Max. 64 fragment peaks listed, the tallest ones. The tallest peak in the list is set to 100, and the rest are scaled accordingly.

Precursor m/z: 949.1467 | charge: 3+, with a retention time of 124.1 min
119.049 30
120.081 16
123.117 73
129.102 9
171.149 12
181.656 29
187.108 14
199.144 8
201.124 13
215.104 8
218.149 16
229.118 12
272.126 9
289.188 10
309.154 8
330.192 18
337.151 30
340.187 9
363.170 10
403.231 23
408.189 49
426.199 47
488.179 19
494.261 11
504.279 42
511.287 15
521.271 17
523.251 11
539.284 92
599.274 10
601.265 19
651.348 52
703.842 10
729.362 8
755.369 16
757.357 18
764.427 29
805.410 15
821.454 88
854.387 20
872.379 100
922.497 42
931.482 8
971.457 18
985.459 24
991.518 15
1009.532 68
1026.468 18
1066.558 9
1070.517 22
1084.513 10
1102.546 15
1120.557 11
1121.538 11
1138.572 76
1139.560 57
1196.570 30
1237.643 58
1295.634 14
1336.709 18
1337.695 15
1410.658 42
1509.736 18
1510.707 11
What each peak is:
mz,ion
218.15,y2 +AK
289.19,y3 +A
403.23,y4 +N
504.28,y5 +T
651.35,y6 +F
764.43,y7 +L
821.45,y8 +G
922.50,y9 +T
1009.53,y10 +S
1138.57,y11 +E
1237.64,y12 +V
1336.71,y13 +V
426.20,b5
539.28,b6 +L
1026.47,b10
1196.57,b12 +LG
1295.63,b13 +V
1410.66,b14 +D
1509.74,b15 +V
129.10,y1-18
201.12,y2-17
991.52,y10-18
1120.56,y11-18
337.15,b4-18
408.19,b5-18
521.27,b6-18
1121.54,b11-18
511.29,a6
171.15,internal VV-28
187.11,internal VD-28
199.14,internal VV
215.10,internal VD
229.12,internal DL
272.13,internal GVD
363.17,internal FTN
488.18,internal PW[Dioxidation]GD
601.27,internal PW[Dioxidation]GDL
120.08,imm(F)
Candidate: EGPAALPW[Dioxidation]GDLGVDVVVESTGLFTNAAK
Certainty: very likely
Calculated mass: 2844.4182 Da
Precursor error: +0.0 ppm
Explained intensity: 65%
Cleavages seen: 18 of 27
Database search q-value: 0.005
Protein's organism: Mycobacterium tuberculosis
Precursor neutral mass: 2844.418 Da

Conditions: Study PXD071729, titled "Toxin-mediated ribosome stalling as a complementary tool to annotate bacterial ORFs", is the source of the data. The biological material was derived from Mycobacterium tuberculosis H37Rv. The sample was digested using trypsin. Run on Orbitrap Eclipse.